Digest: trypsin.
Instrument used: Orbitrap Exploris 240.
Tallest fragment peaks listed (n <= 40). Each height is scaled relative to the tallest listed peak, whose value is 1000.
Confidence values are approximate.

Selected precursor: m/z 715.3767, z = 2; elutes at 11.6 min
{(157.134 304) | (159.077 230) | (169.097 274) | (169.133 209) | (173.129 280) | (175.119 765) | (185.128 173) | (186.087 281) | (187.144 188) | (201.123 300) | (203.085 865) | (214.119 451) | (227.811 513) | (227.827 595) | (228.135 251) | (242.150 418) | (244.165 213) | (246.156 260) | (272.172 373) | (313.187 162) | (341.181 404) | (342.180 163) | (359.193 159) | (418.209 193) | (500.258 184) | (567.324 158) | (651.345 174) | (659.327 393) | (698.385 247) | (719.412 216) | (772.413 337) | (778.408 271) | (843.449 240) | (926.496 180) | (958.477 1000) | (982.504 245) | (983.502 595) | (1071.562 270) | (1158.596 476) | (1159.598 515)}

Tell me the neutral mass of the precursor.
Taking the proton mass 1.00728 off the m/z and then multiplying by 2 gives 1428.739 Da.

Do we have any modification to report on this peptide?
The answer is no.

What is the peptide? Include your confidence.
TGISIDAIMQQPR
Reliability: 99%

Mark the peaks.
y1 (175.119); y2 (272.172); y5 (659.327); y6 (772.413); y7 (843.449); y8 (958.477); y9 (1071.562); b2 (159.077); b4 (359.193); b4-H2O (341.181); a3 (244.165)